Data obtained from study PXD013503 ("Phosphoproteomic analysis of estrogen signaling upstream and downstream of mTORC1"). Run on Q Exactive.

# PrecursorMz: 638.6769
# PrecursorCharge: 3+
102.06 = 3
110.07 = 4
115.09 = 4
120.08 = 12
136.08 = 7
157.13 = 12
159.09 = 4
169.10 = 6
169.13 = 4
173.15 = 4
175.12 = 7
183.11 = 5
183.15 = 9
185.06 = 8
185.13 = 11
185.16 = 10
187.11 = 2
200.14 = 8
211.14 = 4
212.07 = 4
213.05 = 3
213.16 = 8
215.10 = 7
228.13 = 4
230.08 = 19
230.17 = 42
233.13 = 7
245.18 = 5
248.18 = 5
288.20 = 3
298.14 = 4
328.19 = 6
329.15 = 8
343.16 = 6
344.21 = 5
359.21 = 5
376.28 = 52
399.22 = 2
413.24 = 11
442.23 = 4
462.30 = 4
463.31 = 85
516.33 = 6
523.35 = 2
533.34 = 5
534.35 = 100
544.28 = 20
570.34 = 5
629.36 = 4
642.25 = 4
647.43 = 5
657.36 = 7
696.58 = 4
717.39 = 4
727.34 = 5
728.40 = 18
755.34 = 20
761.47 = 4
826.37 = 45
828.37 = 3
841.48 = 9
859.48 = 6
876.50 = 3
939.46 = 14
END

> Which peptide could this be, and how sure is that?
(tmt)-NS(ph)MIALVDNLASK(tmt)
Conf.: confident, 99%
Close rivals: none found

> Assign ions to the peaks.
internal-IA-CO 157.13, internal-IA 185.13, internal-LV-CO 185.16, internal-VD-CO 187.11, internal-NL-CO 200.14, internal-LV 213.16, internal-VD 215.10, internal-NL 228.13, internal-DN 230.08, tag ion 230.17, internal-LVD 328.19, internal-VDN 329.15, internal-DNL 343.16, b(1) 344.21, y(1) 376.28, internal-ALVD 399.22, b(2)-H3PO4 413.24, internal-LVDN 442.23, y(2) 463.31, y(3)-H2O 516.33, y(3) 534.35, b(3)-H3PO4 544.28, b(3) 642.25, y(4) 647.43, b(4)-H3PO4 657.36, a(4) 727.34, b(5)-H3PO4 728.40, b(4) 755.34, y(5) 761.47, b(5) 826.37, b(6)-H3PO4 841.48, y(6)-NH3 859.48, y(6) 876.50, b(6) 939.46

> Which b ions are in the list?
b1, b3, b4, b5 and b6.

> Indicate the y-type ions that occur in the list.
y1, y2, y3, y4, y5 and y6.

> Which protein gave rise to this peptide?
Unconventional myosin-Id (MYO1D, O94832), residues 570 to 582.

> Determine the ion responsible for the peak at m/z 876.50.
The ion y(6) accounts for m/z 876.50: the last 6 residues (DNLASK), charge 1+.